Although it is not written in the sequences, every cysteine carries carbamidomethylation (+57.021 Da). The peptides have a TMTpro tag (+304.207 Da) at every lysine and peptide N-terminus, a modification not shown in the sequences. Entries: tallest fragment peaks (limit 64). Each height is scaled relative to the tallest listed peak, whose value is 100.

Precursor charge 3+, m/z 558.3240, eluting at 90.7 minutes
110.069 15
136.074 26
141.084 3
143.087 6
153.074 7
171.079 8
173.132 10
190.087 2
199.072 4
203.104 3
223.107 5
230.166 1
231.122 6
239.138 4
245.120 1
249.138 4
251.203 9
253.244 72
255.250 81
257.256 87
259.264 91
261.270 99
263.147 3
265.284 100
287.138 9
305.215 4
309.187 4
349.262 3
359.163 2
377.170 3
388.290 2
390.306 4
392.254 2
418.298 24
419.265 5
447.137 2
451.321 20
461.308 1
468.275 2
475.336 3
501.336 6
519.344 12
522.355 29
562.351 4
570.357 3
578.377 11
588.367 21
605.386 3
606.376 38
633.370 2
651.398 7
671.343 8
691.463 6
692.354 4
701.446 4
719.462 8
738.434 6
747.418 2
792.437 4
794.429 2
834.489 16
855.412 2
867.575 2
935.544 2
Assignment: ITSIDTSEAK, probability 99%
PTMs: only the fixed ones
Monoisotopic mass: 1671.9540 Da
Backbone bonds with an ion: 9 of 9
Neutral mass: 1671.950 Da
Labelled peaks: intact tag 305.215 | a1 390.306 | b1 418.298 | y1 451.321 | b2-18 501.336 | b2 519.344 | y2 522.355 | a3 578.377 | b3-18 588.367 | b3 606.376 | y3 651.398 | a4 691.463 | b4-18 701.446 | b4 719.462 | y4 738.434 | b5 834.489 | b6 935.544

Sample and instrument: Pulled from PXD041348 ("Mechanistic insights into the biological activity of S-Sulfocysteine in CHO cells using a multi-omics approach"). Sample from Cricetulus griseus. Sample details: run type: fraction series; strain: CHO-K1 GS; material: cells; extract: tryptic peptides, high pH reversed-phase fraction; fraction: fraction 2. The digestion used trypsin. The data come from timsTOF Pro.